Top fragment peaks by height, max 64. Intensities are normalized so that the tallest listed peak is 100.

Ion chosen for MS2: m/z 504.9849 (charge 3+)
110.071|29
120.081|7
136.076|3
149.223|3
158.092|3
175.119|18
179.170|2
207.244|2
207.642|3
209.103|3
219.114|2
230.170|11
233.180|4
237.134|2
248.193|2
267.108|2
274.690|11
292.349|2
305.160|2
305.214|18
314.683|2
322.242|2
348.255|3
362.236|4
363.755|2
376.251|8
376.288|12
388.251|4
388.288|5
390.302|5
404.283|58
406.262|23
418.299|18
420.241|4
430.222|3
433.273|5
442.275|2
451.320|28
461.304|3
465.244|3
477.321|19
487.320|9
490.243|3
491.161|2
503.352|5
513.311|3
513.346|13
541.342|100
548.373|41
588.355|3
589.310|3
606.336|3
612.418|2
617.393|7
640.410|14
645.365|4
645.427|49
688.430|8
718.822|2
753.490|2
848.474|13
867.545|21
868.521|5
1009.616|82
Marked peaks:
  451.320 y1
  548.373 y2
  274.690 y2++
  645.427 y3
  404.283 b1
  541.342 b2
  640.410 b3
  753.490 b4
  868.521 b5
  376.288 a1
  513.346 a2
  612.418 a3
  237.134 int. HV
  465.244 int. HVID
  110.071 immonium H
  305.214 tag ion
Matches:
#1 [+304.2071]-VHVIDPPK[+304.2071]	99%
Molecular formula: C58[13C]14H119N13[15N]4O17
Error: +0.5 ppm
Bonds covered: 7 of 7
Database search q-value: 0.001
Protein match: Myosin-binding protein C, slow-type (Mybpc1, A0A571BEN1)
Position in protein: 503-510
Species: Mus musculus
Neutral mass: 1511.933 Da

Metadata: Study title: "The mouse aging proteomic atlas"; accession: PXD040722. Source organism: Mus musculus. The sample: strain: C57BL/6J; genotype: wild type; mixed in run: ages 6, 15, 24 and 30 months. The peptides come from proteins digested with trypsin. The peptides were measured on Orbitrap Fusion Lumos.